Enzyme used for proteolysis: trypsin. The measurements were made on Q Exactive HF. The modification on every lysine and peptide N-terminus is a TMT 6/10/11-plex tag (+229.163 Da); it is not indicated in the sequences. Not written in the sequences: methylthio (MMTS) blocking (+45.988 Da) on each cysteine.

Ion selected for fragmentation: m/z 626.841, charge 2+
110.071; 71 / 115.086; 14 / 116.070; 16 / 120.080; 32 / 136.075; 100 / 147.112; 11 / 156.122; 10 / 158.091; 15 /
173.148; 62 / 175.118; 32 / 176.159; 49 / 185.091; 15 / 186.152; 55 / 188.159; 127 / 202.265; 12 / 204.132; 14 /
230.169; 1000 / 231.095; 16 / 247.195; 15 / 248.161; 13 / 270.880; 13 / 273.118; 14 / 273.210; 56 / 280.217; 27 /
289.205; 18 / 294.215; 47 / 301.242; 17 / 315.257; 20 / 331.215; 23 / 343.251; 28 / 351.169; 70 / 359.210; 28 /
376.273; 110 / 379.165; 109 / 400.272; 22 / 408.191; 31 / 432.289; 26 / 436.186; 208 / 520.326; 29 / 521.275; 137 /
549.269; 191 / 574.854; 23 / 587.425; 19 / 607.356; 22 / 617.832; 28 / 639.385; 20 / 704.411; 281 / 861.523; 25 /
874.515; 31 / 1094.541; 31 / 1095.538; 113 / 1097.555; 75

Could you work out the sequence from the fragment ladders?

In neutral form, the 2+ precursor at m/z 626.841 has a mass of 1251.667 Da.

y ladder from the C-terminus, baseline water + proton = 19.018:
y1 376.273: +357.255 = K(+229.16)
y3 520.326: +144.053 = a gap that may be G + S (this step gives no order)
y4 607.356: +87.030 = S
y5 704.411: +97.055 = P
y7 874.515: +170.104 = a gap that may be A + V, or G + L/I (this step gives no order)
From the last y ion to the intact peptide (MH+): 378.16 = C(+45.99) with the terminal +229.16

Stepping through the b ions from the N-terminus, beginning from a proton (1.007):
b1 379.165: +378.158 = C(+45.99) with the terminal +229.16
b2 436.186: +57.021 = G
b3 549.269: +113.083 = L/I

These singly charged ions give only part of the sequence: CGLPS[144.053]K. Leu and Ile weigh the same, so both are written L.

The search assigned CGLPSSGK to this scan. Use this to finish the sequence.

Gap 144.053 -> SG (144.053)
Peptide mass: 1251.672 Da (calculated).

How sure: high, 99%
Fragment ions:
tag ion	230.169
a(1)	351.169
y(1)	376.273
b(1)	379.165
a(2)	408.191
b(2)	436.186
y(3)	520.326
a(3)	521.275
b(3)	549.269
y(4)	607.356
prec-18^2	617.832
y(5)	704.411
y(7)	874.515